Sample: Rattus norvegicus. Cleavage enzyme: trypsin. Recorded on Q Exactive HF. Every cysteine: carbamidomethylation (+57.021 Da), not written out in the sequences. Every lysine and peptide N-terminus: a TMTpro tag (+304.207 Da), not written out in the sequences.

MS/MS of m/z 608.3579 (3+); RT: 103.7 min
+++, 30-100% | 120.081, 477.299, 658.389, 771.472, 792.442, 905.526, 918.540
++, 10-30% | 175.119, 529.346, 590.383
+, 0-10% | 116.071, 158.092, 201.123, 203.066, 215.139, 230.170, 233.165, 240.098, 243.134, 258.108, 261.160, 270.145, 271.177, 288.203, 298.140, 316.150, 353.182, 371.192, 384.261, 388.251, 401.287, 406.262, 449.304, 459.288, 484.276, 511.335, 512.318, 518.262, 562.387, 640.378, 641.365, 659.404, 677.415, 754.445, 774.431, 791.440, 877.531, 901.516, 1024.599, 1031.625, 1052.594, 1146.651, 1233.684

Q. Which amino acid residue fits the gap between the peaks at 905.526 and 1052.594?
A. The match is phenylalanine (F): gap 147.068, residue mass 147.068.

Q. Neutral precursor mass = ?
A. 1822.052 Da; that is (m/z − 1.00728) times 3.

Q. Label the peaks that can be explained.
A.
m/z 120.081: imm(F)
m/z 158.092: y1-NH3
m/z 175.119: y1
m/z 201.123: internal-LS
m/z 203.066: internal-SD
m/z 215.139: internal-LE-CO
m/z 233.165: internal-LF-CO
m/z 240.098: internal-EQ-H2O
m/z 243.134: internal-LE
m/z 258.108: internal-EQ
m/z 261.160: internal-LF
m/z 271.177: y2-NH3
m/z 288.203: y2
m/z 298.140: internal-LSD-H2O
m/z 316.150: internal-LSD
m/z 353.182: internal-LEQ-H2O
m/z 371.192: internal-LEQ
m/z 384.261: y3-NH3
m/z 401.287: y3
m/z 406.262: b1
m/z 449.304: a2
m/z 459.288: b2-H2O
m/z 477.299: b2
m/z 484.276: internal-LEQL
m/z 511.335: y4-H2O
m/z 512.318: y4-NH3
m/z 518.262: internal-FLEQ
m/z 529.346: y4
m/z 562.387: a3
m/z 590.383: b3
m/z 640.378: y5-H2O
m/z 641.365: y5-NH3
m/z 658.389: y5
m/z 659.404: b4-H2O
m/z 677.415: b4
m/z 754.445: y6-NH3
m/z 771.472: y6
m/z 774.431: b5-H2O
m/z 792.442: b5
m/z 877.531: a6
m/z 901.516: y7-NH3
m/z 905.526: b6
m/z 918.540: y7
m/z 1024.599: a7
m/z 1031.625: y8
m/z 1052.594: b7
m/z 1146.651: y9
m/z 1233.684: y10

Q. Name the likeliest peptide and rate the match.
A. TALSDLFLEQLLR - 99%

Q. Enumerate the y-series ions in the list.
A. y1, y2, y3, y4, y5, y6, y7, y8, y9 and y10.